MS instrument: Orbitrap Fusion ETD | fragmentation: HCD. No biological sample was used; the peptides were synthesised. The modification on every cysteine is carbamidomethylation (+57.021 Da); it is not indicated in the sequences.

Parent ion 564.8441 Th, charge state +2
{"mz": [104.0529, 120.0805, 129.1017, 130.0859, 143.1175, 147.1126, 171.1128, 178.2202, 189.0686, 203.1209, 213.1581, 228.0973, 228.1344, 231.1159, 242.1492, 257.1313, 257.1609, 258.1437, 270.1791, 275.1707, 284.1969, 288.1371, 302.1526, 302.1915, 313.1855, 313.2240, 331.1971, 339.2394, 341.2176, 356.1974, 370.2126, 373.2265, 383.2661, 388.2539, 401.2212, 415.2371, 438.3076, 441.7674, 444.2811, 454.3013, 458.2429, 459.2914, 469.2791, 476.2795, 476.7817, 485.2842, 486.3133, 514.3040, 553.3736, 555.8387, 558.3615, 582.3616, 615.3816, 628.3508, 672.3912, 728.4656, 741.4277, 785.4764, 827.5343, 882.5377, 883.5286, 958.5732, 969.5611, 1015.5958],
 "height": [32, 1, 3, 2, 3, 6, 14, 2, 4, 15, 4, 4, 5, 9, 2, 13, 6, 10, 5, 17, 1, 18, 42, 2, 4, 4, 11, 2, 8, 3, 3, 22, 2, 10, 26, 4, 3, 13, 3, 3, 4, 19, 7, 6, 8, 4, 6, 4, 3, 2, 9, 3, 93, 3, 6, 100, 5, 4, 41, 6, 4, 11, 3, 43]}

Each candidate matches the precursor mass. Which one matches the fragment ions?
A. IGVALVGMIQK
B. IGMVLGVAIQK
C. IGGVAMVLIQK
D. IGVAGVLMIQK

Best fit: B

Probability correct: 99%
Matched peaks: Imm-M at 104.0529, y1-H2O at 129.1017, y1-NH3 at 130.0859, a2 at 143.1175, y1 at 147.1126, b2 at 171.1128, internal GM at 189.0686, internal MV-CO at 203.1209, internal VL at 213.1581, internal GVA at 228.1344, internal MV at 231.1159, internal IQ at 242.1492, y2-H2O at 257.1609, y2-NH3 at 258.1437, internal VLG at 270.1791, y2 at 275.1707, internal VAI at 284.1969, internal GMV at 288.1371, b3 at 302.1526, internal AIQ at 313.1855, internal LGVA at 341.2176, a4 at 373.2265, y3 at 388.2539, b4 at 401.2212, y4 at 459.2914, a5 at 486.3133, b5 at 514.3040, precursor-H2O 2+ at 555.8387, y5 at 558.3615, y6 at 615.3816, y7 at 728.4656, b8 at 741.4277, y8 at 827.5343, y9 at 958.5732, y10 at 1015.5958